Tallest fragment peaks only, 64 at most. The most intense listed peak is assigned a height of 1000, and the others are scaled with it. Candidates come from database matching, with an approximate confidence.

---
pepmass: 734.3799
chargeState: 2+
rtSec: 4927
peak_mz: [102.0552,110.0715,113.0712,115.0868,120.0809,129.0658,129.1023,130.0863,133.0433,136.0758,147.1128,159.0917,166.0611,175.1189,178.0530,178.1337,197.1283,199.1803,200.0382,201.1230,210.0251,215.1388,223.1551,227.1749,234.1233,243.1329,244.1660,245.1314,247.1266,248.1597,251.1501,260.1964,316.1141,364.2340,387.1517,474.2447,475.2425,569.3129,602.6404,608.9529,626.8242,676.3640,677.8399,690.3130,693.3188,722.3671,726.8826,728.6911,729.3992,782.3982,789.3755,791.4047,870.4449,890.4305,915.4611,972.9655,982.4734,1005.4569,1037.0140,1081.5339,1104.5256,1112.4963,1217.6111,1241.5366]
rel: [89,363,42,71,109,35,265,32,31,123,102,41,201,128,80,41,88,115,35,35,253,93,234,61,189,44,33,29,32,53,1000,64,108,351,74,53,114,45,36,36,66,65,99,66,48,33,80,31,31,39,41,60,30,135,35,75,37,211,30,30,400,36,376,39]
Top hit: LHIVDTVC[Carbamidomethyl]AHFR
Confidence: confident
Could also be: none close
Elemental formula: C65H102N20O17S; Calculated monoisotopic mass: 1466.7453 Da; Bond coverage: 8 of 11; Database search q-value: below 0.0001; From protein: Chloride intracellular channel protein 3 (CLIC3, O95833); Protein positions: 180-191; Organism: Homo sapiens; Precursor neutral mass: 1466.745 Da
Peak annotations: 110.0715: immonium H; 120.0809: immonium F; 133.0433: immonium C(cam); 175.1189: y1; 201.1230: internal TV; 223.1551: a2; 251.1501: b2; 364.2340: b3; 677.8399: y11++; 690.3130: y5; 789.3755: y6; 890.4305: y7; 1005.4569: y8; 1104.5256: y9; 1217.6111: y10

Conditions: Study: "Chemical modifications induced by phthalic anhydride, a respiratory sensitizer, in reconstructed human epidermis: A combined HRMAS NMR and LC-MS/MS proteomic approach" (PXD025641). The sample comes from Homo sapiens. Recorded for this sample: material: reconstructed human epidermis. The digestion used trypsin. Acquisition instrument: Q Exactive HF.